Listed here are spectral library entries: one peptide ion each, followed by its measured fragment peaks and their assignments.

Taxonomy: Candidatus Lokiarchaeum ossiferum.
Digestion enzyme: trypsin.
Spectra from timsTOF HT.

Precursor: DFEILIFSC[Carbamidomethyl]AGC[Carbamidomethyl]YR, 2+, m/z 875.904
223.153 12
263.099 15 b2
392.141 53 b3
393.149 18
393.161 11
437.171 11 y7^2
478.177 14
492.777 9
498.214 27 y3
505.225 27 b4
506.233 37
506.240 8
538.332 9
539.133 11
542.298 10
569.258 8
573.293 8
596.297 11
604.331 10
610.252 12
618.312 71 b5
628.279 10
657.865 17
664.330 15
678.821 10
680.331 8 y11^2
686.315 10
691.802 11
703.312 12
720.338 10
727.378 8
730.341 10
731.401 17 b6
731.409 8
740.856 11
769.288 13 y6-NH3
779.813 12
786.295 15 y6
806.977 18
813.392 15
838.387 11
865.906 12
873.331 27 y7
893.360 8
911.468 11
919.450 12
935.485 17
942.416 12
946.292 12
965.467 9
967.481 8
975.138 14
981.188 12
1005.430 8
1018.496 9
1020.401 100 y8
1021.419 13
1022.384 10
1082.171 17
1133.474 22 y9
1133.515 8
1176.560 8
1177.270 20
1246.569 8 y10
Confidence: 0.99

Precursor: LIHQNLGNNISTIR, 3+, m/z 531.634
281.659 4
295.660 4
337.701 5
344.186 4
346.712 4
364.230 6 b3
374.726 9
383.201 7
389.248 13 y3
408.161 4
411.714 4
435.817 4
446.227 4
458.267 6 y4-H2O
459.918 4
476.268 4
476.284 100 y4
480.247 4
480.758 4
486.242 4
486.262 4
491.927 4
492.297 5 b4
493.246 5
494.250 7 b9-NH3^2
502.768 7 b9^2
504.214 5
509.241 4
519.773 5
520.748 4
545.310 5
545.317 5
589.366 20 y5
599.352 8
600.811 4
602.833 5 b11^2
606.336 17 b5
630.317 4
665.834 7
670.364 3
673.159 4
680.341 11
680.835 5
686.389 9 y6-NH3
688.385 5
694.850 4
703.412 10 y6
714.414 4
719.423 17 b6
738.899 5
744.319 4
747.861 4
776.442 5 b7
776.462 5
781.157 4
805.446 4
817.451 8 y7
857.450 5 y8-NH3
874.468 12 y8
890.480 19 b8
987.494 5 b9-NH3
987.513 4
1004.526 21 b9
1006.440 4
Confidence: 0.99

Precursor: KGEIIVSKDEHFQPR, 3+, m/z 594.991
309.119 8
312.961 8
314.142 11
342.685 17 y5^2
370.659 9
400.258 9 a4
407.203 29 y6^2
428.253 10 b4
464.718 8 y7^2
497.214 9
500.151 8
522.935 8
529.449 9
531.621 9
542.271 8
546.616 8
547.292 17 y4
547.307 9
548.304 10
554.270 8
556.968 9
557.266 10
557.983 8
559.290 10
563.271 12 y9-H2O^2
563.281 10
572.282 25 y9^2
573.753 10
588.990 24 p-H2O^3
589.307 26 p-NH3^3
589.319 70
589.646 100
589.661 17
618.833 8 b11^2
619.321 12
621.820 34 y10^2
622.314 18
644.774 9
652.299 9
652.970 8
653.328 9
653.647 11
657.078 10
658.320 8
659.570 11
678.361 56 y11^2
678.873 16
684.353 16 y5
684.367 10
692.387 8
700.057 9
702.886 8
735.401 12
735.415 9
775.454 8
813.403 10 y6
819.852 12
827.930 74 y14^2
847.908 9
855.533 9 b8
927.475 19
928.429 30 y7
928.466 23
971.510 10
Confidence: 0.99